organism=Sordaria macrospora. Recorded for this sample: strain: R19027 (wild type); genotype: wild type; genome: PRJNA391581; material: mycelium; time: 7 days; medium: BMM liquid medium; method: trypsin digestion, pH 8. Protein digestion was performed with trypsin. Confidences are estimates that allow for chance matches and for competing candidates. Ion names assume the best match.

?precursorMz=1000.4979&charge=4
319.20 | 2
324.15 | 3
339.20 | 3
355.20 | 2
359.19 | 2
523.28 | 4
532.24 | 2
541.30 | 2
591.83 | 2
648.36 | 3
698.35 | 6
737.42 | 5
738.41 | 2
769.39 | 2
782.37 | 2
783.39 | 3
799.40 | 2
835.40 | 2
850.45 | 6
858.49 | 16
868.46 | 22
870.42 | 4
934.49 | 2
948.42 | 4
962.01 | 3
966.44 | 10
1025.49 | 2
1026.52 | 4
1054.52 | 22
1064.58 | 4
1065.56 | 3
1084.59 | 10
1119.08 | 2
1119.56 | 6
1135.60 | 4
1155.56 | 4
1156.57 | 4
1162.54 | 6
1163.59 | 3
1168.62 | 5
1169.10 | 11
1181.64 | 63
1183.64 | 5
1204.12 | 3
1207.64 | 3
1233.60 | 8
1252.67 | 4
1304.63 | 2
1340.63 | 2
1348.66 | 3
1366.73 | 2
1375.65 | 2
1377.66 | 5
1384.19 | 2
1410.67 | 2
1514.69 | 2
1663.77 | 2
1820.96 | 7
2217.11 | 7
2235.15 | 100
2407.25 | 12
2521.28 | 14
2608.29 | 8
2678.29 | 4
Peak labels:
y3 319.20
y6 648.36
y8 858.49
y10 1084.59
y11 1181.64
y12 1252.67
y17 1820.96
y21 2235.15
y23 2407.25
y23²⁺ 1204.12
y24 2521.28
y25 2608.29
b4 359.19
b8 835.40
b9 966.44
b12 1233.60
b13 1304.63
b17 1663.77
y26-NH3 2678.29
b6-H3PO4 541.30
b8-H3PO4 737.42
b9-H3PO4 868.46
b9-H2O 948.42
b11-H3PO4 1064.58
int. PPE 324.15
int. PVAA 339.20
Top hit: VSATLS(ph)PVMPVAASSNATPSETPSRDIAPPEPLSLEATK (good)
Chemical formula: C169H281N44O63PS | Calculated mass: 3997.9595 Da | Mass error: +0.7 ppm | Intensity explained: 68% | Bond coverage: 17 of 38 | Source protein: BTB domain-containing protein (SMACR_07310, A0A8S8ZHR1) | Taxon: Sordaria macrospora | Measured neutral mass: 3997.962 Da | Order not shown by the fragments: V1-T4, L5-V8, P10-A12, P19-T22, P23-I27, P30-E31, P32-L33, S34-E36, A37-K39